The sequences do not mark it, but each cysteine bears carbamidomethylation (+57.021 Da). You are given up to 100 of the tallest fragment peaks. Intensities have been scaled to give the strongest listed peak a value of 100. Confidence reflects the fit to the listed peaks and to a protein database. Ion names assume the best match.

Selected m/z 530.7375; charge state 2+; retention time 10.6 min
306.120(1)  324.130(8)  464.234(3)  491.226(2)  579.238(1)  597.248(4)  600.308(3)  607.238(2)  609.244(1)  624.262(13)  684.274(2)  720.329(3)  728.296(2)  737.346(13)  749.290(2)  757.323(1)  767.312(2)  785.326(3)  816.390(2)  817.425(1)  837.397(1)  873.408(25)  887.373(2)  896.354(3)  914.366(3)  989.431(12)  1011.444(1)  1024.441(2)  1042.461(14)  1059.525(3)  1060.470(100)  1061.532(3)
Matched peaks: y4 (464.234); y5 (624.262); y6 (737.346); y8 (989.431); b3 (324.130); b5 (597.248); b6 (684.274); b7 (785.326); b8 (914.366); y5-NH3 (607.238); y6-NH3 (720.329); b3-H2O (306.120); b5-H2O (579.238); b7-H2O (767.312); b8-H2O (896.354); a7 (757.323); precursor (1060.470)
Match: ADHICSTEK, probability 0.99
Modified residues: only the fixed ones | Formula: C42H69N13O17S | Monoisotopic mass: 1059.4655 Da | Mass error: -4.8 ppm | Explained intensity: 74% | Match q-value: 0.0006 | Protein: Quinolinate synthase (Amuc_2150, B2UPT0) | Residues: 211-219 | Taxon: Akkermansia muciniphila | Observed mass: 1059.460 Da | Peptide ends: one end was not made by the enzyme | Stretches of unproven order: D2-H3

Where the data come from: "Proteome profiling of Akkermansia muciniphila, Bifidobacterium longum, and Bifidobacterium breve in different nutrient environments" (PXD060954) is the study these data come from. Biological source: Akkermansia muciniphila ATCC BAA-835. The sample: strain: ATCC BAA-835; treatment: monoculture; medium: BHI base medium; material: cell pellet; time: 24 h. The protease here was trypsin. Data acquired on timsTOF Pro.